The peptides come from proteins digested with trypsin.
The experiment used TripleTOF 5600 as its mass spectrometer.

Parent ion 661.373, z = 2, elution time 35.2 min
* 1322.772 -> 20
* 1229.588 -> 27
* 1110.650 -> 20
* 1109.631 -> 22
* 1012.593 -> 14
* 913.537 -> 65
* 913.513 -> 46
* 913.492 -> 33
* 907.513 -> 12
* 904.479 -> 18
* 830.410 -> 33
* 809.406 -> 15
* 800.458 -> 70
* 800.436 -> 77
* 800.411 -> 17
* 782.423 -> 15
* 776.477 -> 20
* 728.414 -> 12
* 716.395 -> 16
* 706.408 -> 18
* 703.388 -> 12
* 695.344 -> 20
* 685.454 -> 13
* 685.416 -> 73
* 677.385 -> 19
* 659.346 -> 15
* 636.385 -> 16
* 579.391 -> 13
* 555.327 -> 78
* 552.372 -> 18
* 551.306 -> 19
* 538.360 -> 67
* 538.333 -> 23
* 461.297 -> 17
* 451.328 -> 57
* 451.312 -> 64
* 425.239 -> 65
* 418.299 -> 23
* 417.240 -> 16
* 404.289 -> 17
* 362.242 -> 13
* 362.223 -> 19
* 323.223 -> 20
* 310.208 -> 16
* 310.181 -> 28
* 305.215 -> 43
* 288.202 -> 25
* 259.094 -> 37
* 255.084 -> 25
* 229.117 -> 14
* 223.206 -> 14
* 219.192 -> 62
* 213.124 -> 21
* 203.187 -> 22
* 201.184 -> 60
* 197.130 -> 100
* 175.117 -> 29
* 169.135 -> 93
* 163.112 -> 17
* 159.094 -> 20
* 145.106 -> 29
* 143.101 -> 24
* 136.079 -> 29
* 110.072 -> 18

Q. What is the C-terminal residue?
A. Lysine (K)

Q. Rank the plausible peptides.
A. (ac)-AVPVIDFSK(itraq8)
Certainty: 0.99

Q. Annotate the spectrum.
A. 451.312: y1+; 538.360: y2+; 685.416: y3+; 800.436: y4+; 913.537: y5+; 1012.593: y6+; 1109.631: y7+; 555.327: y7++; 213.124: b2+; 310.181: b3+; 782.423: y4-H2O+; 425.239: PVID internal

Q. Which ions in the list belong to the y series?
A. y1, y2, y3, y4, y5, y6 and y7.

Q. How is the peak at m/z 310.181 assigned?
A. Identity of m/z 310.181: b3+ - the first 3 residues (AVP), charge 1+.

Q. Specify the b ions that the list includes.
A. b2 and b3.